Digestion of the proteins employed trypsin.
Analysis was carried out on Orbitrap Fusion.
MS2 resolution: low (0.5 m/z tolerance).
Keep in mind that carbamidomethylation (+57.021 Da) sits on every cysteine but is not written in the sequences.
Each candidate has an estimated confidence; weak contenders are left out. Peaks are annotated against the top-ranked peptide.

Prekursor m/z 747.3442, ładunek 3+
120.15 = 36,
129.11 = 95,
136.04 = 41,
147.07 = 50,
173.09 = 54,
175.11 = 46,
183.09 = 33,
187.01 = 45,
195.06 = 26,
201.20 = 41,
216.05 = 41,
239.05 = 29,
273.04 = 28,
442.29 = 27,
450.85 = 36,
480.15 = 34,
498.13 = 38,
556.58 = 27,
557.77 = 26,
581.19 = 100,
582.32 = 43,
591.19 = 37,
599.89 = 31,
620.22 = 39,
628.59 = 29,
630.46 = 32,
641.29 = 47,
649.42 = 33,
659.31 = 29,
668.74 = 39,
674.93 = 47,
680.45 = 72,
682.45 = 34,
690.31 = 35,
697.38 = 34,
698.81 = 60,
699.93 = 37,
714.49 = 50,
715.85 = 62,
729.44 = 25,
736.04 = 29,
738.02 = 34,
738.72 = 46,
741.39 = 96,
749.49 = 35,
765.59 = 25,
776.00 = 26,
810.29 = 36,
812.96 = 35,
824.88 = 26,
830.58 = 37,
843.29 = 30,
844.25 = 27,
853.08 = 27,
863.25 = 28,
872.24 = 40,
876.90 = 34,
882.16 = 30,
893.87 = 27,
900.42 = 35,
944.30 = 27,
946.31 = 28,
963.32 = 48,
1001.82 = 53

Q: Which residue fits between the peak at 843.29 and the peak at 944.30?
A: Gap of 101.01 observed, consistent with residue mass 101.05 for threonine (T).

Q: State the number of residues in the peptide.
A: 19 residues long.

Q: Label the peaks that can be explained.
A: 175.11 (y1 +R), 480.15 (y4 +AAY), 581.19 (y5 +T), 680.45 (y6 +V), 843.29 (y7 +Y), 944.30 (y8 +T), 715.85 (y12++), 863.25 (y14++ +MY), 201.20 (b2 +EA), 810.29 (b7), 591.19 (b10++ +KDK), 830.58 (b14++), 173.09 (a2), 741.39 (prec-H2O+++), 136.04 (imm. Y), 582.32 (y5 iso1)

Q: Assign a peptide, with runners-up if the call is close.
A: EAEGEMYKDKDTYVTAAYR
P(correct): 99%

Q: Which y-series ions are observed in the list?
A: y1, y4, y5, y6, y7, y8, y12 and y14.

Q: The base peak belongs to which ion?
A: It is y5 at m/z 581.19: the last 5 residues (TAAYR), charge 1+.